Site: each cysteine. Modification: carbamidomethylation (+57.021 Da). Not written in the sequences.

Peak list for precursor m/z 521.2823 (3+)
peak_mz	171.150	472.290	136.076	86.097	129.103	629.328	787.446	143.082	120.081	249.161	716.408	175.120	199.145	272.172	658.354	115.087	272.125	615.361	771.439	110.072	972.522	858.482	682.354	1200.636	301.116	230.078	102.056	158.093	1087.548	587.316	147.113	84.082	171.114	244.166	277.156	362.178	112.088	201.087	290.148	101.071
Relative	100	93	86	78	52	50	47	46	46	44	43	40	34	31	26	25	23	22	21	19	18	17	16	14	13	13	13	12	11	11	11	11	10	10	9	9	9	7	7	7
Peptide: VVYLDNAATSQKPR
How sure: 99%
Runners-up: -
Modifications: none
Elemental formula: C68H112N20O22
Calculated monoisotopic mass: 1560.8260 Da
Precursor mass error: -0.6 ppm
Share of listed intensity explained: 65%
Bonds covered: 10 of 13
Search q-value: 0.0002
Species: Streptomyces rimosus
Precursor neutral mass: 1560.825 Da
Ions assigned:
84.082,Imm-K-NH3
86.097,Imm-L/I
101.071,Imm-Q
112.088,Imm-R-NH3
115.087,internal AA-CO
136.076,Imm-Y
143.082,internal AA
158.093,y1-NH3
171.150,a2
175.120,y1
199.145,b2
230.078,internal DN
249.161,internal YL-CO
272.172,y2
277.156,internal YL
301.116,internal DNA
615.361,y5
682.354,y12++
716.408,y6
787.446,y7
858.482,y8
972.522,y9
1087.548,y10
1200.636,y11

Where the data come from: The sample derives from Streptomyces rimosus subsp. rimosus. Proteins were proteolysed with trypsin. Source instrument: Q Exactive HF. Multiply charged fragments may be listed at their singly charged m/z, since the data were charge-deconvoluted.